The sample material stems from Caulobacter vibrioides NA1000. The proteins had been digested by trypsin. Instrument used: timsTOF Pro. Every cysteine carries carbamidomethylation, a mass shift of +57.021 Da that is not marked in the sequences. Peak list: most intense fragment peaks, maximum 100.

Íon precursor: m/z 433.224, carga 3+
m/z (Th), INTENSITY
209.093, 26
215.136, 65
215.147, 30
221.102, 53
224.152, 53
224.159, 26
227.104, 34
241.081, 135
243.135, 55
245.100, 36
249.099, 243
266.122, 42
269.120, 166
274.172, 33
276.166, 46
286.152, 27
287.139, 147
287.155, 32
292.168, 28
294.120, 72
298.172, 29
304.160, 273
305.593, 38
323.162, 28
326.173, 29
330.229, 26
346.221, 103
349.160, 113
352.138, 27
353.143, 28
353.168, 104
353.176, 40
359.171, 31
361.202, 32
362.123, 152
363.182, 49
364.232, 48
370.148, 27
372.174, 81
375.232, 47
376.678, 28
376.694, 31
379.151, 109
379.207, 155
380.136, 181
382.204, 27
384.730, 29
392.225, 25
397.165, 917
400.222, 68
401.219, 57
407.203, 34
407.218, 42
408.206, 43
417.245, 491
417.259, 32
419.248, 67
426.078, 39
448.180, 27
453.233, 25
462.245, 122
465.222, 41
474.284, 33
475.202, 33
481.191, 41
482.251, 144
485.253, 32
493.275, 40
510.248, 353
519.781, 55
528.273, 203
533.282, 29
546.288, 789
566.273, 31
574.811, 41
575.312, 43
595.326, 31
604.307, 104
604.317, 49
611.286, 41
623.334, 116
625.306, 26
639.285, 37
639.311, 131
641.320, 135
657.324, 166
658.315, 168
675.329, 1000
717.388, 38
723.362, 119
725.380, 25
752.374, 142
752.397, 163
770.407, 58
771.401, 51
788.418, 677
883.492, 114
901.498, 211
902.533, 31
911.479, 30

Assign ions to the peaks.
ion	m/z
y5+	675.329
b3+	397.165
y4+	546.288
y6+	788.418
y3+	417.245
b4+	510.248
y2+	304.160
y7+	901.498
y4-H2O+	528.273
b3-NH3+	380.136
y5-H2O+	657.324
internal-QHI	379.207
a4+	482.251
b6+	752.374
b5+	623.334
y7-H2O+	883.492
b3-H2O+	379.151
internal-LEE	372.174
y3-NH3+	400.222
y6-H2O+	770.407
y8++	519.781
internal-LE	243.135
internal-HIL	364.232
y9-H2O++ isotope	575.312
internal-QH	266.122
y9-H2O++	574.811
internal-HILE	493.275
b6++	376.694
y2-H2O+	286.152

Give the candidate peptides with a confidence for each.
MQHILEELER (confidence 99%)